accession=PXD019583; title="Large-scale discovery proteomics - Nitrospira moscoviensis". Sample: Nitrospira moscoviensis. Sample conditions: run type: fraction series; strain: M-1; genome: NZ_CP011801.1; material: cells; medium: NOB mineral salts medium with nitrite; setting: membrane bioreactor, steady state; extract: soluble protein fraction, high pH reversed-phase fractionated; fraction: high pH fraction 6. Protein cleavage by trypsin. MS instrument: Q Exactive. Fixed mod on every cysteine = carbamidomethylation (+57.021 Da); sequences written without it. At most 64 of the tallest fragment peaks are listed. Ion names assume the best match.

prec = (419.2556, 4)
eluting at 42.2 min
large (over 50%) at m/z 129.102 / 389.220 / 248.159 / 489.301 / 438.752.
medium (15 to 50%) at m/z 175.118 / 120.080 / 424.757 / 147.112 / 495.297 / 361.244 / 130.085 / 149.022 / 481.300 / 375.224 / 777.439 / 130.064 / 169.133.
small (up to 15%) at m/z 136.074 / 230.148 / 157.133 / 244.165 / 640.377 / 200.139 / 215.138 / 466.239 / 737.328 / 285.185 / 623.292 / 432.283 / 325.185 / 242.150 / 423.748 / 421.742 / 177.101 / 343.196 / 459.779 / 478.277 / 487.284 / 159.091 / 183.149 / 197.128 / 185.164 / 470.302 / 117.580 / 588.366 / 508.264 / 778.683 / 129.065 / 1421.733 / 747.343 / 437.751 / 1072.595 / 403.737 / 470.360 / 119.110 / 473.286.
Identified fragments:
  147.112 y1
  248.159 y2
  361.244 y3
  432.283 y4
  489.301 y5
  588.366 y6
  200.139 b2
  640.377 b7
  777.439 b8
  389.220 b8^2
  438.752 b9^2
  495.297 b10^2
  129.102 y1-H2O
  130.085 y1-NH3
  230.148 y2-H2O
  129.065 int. AG
  169.133 int. PV-CO
  197.128 int. PV
  215.138 int. IT
  242.150 int. AGL
  325.185 int. PVGA
  343.196 int. GAIT
Candidate: AKQAGLAHVLPVGAITK
Confidence: 99%
Competing matches: -
Molecular formula: C76H132N22O20 | Precursor mass error: -3.3 ppm | Bond coverage: 11 of 16 | Residues whose order the peaks leave open: A1-K2, Q3-A7